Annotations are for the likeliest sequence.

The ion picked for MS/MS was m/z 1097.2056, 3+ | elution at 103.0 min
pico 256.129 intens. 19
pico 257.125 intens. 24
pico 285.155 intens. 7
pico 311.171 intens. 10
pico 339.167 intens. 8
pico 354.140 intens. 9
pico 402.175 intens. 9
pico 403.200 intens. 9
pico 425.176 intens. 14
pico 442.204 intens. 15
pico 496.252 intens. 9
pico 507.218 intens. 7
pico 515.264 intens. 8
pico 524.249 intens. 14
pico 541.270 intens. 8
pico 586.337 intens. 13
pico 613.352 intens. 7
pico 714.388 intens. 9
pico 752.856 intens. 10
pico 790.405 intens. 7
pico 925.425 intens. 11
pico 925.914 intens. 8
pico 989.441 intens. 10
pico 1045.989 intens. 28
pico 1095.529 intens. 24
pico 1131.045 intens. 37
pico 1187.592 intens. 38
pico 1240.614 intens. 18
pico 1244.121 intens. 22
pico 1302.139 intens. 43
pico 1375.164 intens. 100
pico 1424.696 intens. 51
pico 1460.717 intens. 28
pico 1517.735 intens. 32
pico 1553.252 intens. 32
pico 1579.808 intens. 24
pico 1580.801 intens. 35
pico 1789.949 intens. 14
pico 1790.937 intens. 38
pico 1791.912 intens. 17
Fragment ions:
mz,ion
752.856,y13^2+
925.425,y16^2+ +SEE
989.441,y17^2+ +Q
1045.989,y18^2+ +L
1095.529,y19^2+ +V
1131.045,y20^2+ +A
1187.592,y21^2+ +L
1244.121,y22^2+ +I
1375.164,y24^2+ +FD
1424.696,y25^2+ +V
257.125,b3 +GQA
442.204,b5 +NA
541.270,b6 +V
354.140,b4-17
425.176,b5-17
524.249,b6-17
285.155,internal NAV
Matches:
* GQANAVFDILAVLQSEEPEEIEEGVRTCSR (90%)
Theoretical neutral mass: 3288.5932 Da
Backbone bonds with an ion: 11 of 29
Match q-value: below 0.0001
Taxon: Mus musculus
Measured neutral mass: 3288.595 Da
Residues the ladder does not order: G1-A3, N4-A5, F7-D8, S15-E17, P18-R30

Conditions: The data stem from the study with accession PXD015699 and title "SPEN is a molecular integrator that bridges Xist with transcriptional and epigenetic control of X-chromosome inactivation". Species sampled: Mus musculus. Conditions of this sample: material: nuclear extract; extract: GFP-trap immunoprecipitate. Proteins were cut into peptides with trypsin. How were the spectra acquired? On Q Exactive HF-X, using HCD.